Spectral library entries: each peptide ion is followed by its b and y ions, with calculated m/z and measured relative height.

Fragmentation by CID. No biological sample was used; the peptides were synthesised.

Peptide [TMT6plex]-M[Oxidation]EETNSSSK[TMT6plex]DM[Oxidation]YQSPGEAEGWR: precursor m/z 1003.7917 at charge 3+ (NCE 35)
418.220 333 y3
618.299 333 y5
792.385 999 b10²⁺
901.416 333 y8
947.434 333 b12²⁺
949.949 500 y14²⁺
988.448 333 y9
1188.042 166 y19²⁺
1196.538 333 b17²⁺
1296.578 500 b19²⁺
1418.128 166 b21²⁺
1426.606 666 y12

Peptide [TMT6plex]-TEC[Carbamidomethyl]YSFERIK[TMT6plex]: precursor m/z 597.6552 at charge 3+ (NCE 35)
323.234 749 y3²⁺
331.218 114 b1
376.276 999 y1
460.260 340 b2
461.290 114 y5²⁺
489.360 818 y2
504.806 182 y6²⁺
586.337 227 y7²⁺
620.291 227 b3
645.461 45 y3
651.803 954 b8²⁺
666.353 818 y8²⁺
708.345 68 b9²⁺
730.874 409 y9²⁺
783.354 318 b4
870.386 386 b5
921.572 45 y5
1017.455 159 b6
1146.497 250 b7

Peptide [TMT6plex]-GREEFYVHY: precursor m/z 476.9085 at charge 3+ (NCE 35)
182.081 50 y1
319.140 50 y2
351.193 30 b4²⁺
424.727 10 b5²⁺
506.258 170 b6²⁺
555.793 999 b7²⁺
581.272 20 y4
624.322 440 b8²⁺
1011.510 10 b6
1110.578 10 b7

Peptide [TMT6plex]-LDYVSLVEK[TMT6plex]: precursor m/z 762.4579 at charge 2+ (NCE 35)
343.254 180 b1
359.239 190 y4²⁺
376.276 270 y1
458.281 509 b2
505.318 230 y2
533.821 30 y7²⁺
591.334 90 y8²⁺
604.387 480 y3
621.345 290 b3
717.471 999 y4
720.413 519 b4
804.503 450 y5
807.445 250 b5
903.571 260 y6
920.529 370 b6
1019.597 380 b7
1066.635 490 y7
1148.640 230 b8
1181.661 200 y8

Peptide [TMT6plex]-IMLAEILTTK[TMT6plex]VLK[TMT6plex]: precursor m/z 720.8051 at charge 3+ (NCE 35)
343.254 250 b1
376.276 291 y1
473.347 104 y4²⁺
474.295 239 b2
489.360 270 y2
523.871 135 y5²⁺
574.394 250 y6²⁺
587.379 198 b3
588.428 281 y3
630.936 323 y7²⁺
658.416 135 b4
687.478 333 y8²⁺
752.000 166 y9²⁺
787.459 999 b5
836.528 406 b11²⁺
844.060 166 y11²⁺
893.070 166 b12²⁺
900.543 229 b6
909.581 718 y12²⁺
945.686 73 y4
1013.627 135 b7
1046.734 73 y5
1114.674 42 b8
1147.781 104 y6
1215.722 10 b9
1260.865 52 y7
1373.950 10 y8
1502.992 10 y9
1574.029 10 y10

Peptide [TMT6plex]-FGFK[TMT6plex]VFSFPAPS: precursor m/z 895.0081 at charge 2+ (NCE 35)
371.193 30 y4
377.239 10 b1
518.261 30 y5
581.328 10 b3
592.865 90 b6²⁺
636.381 200 b7²⁺
709.915 500 b8²⁺
758.442 110 b9²⁺
793.960 999 b10²⁺
842.487 20 b11²⁺
851.430 20 y8
938.586 20 b4
1037.655 40 b5
1184.723 60 b6
1208.688 20 y9
1271.755 70 b7
1412.778 20 y11
1418.824 170 b8
1586.914 40 b10

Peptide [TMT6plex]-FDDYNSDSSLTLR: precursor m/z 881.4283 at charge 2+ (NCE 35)
377.239 80 b1
389.251 20 y3
492.266 380 b2
502.335 20 y4
578.286 20 y10²⁺
589.367 30 y5
607.292 949 b3
676.399 999 y6
770.356 100 b4
791.426 30 y7
884.399 20 b5
971.431 40 b6
992.501 90 y9
1086.458 749 b7
1155.564 849 y10
1173.490 50 b8
1260.522 50 b9
1270.591 320 y11
1373.606 60 b10
1385.618 120 y12
1474.654 50 b11
1587.738 70 b12

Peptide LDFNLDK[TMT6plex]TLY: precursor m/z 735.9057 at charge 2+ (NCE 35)
295.165 30 y2
376.187 30 b3
396.213 20 y3
490.230 50 b4
491.295 20 y6²⁺
538.303 30 b7²⁺
548.316 30 y7²⁺
588.827 270 b8²⁺
603.314 70 b5
621.850 70 y8²⁺
645.369 999 b9²⁺
679.364 20 y9²⁺
718.341 140 b6
753.471 60 y4
868.498 150 y5
981.582 50 y6
1075.599 100 b7
1095.625 30 y7
1176.646 80 b8